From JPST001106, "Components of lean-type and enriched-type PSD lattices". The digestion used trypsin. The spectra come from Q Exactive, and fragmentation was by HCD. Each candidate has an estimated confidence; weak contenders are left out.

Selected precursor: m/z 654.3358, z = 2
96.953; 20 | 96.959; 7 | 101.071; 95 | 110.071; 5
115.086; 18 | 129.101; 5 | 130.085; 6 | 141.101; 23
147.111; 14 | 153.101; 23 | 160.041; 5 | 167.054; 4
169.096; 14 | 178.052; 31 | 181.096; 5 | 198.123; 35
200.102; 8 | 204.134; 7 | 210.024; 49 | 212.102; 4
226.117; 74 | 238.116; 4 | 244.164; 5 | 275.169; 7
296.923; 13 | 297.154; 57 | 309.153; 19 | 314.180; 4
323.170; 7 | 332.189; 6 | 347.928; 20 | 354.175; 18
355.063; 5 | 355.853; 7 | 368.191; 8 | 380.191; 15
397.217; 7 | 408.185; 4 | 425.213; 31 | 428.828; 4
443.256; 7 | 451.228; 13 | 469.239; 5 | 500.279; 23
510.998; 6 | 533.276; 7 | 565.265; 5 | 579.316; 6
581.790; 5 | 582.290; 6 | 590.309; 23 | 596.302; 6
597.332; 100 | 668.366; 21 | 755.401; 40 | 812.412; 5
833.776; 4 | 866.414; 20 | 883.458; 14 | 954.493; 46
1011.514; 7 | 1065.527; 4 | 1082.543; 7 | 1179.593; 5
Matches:
1. (cam)-APQAQSAPGPAGAK (0.80)
Precursor neutral mass: 1306.657 Da
Peak assignments:
mz,ion
147.111,y1
275.169,y3
443.256,y5
500.279,y6
597.332,y7
668.366,y8
755.401,y9
883.458,y10
954.493,y11
1082.543,y12
1179.593,y13
590.309,y13(2+)
226.117,b2
354.175,b3
425.213,b4
129.101,y1-18
130.085,y1-17
469.239,y11-17(2+)
1065.527,y12-17
581.790,y13-17(2+)
408.185,b4-17
101.071,a1
198.123,a2
397.217,a4
141.101,int(AP-28)
169.096,int(AP)
200.102,int(QA)
297.154,int(PQA)
323.170,int(APGP)
380.191,int(PGPAG)
451.228,int(PGPAGA)
582.290,y13-17(2+) M+1